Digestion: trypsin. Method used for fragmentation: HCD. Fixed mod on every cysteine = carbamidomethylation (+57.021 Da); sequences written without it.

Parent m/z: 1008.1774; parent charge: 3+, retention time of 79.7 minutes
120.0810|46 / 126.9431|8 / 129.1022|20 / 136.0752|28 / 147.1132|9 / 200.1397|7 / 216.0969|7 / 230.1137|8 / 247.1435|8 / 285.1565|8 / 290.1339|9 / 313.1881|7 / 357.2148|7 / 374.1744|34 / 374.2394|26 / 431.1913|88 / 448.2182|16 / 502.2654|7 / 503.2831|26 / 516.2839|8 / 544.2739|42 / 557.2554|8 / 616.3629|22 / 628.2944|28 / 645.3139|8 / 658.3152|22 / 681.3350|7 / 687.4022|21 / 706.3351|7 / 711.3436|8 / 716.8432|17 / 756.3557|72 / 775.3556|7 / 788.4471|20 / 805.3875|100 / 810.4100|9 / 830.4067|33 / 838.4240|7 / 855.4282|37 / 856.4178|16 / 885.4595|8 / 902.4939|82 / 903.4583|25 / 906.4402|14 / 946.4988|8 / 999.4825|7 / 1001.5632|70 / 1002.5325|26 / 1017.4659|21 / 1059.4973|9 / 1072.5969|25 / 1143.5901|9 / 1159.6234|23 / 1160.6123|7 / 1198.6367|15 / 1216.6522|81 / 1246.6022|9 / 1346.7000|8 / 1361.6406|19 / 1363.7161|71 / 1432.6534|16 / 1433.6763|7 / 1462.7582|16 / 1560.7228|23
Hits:
1) (-17.03)-QVYGLNFPSKEDAQVFGSAVNTALENLK (almost certain)
Mods: cyclisation to pyroglutamate on the N-terminus; Formula: C136H208N34O44; Monoisotopic mass: 3021.5084 Da; Precursor error: +0.7 ppm; Explained intensity: 75%; Backbone bonds with an ion: 21 of 27
Peak assignments:
805.3875: b7
431.1913: b4
902.4939: y8
1216.6522: y12
1363.7161: y13
1001.5632: y9
120.0810: Imm-F
544.2739: b5
374.1744: b3
830.4067: b15++
136.0752: Imm-Y
628.2944: internal PSKEDA
374.2394: y3
503.2831: y4
1072.5969: y10
1159.6234: y11
1560.7228: b14
616.3629: y5
658.3152: b6
687.4022: y6
788.4471: y7
129.1022: y1-H2O
1361.6406: b12
716.8432: b13++
1432.6534: b13
448.2182: internal YGLN
1198.6367: y12-H2O
147.1132: y1
1246.6022: b11
516.2839: a5
285.1565: internal GLN
1346.7000: y13-NH3
247.1435: internal VF
557.2554: internal PSKED
885.4595: y8-NH3
313.1881: internal PSK
357.2148: y3-NH3
216.0969: internal NT
681.3350: b12++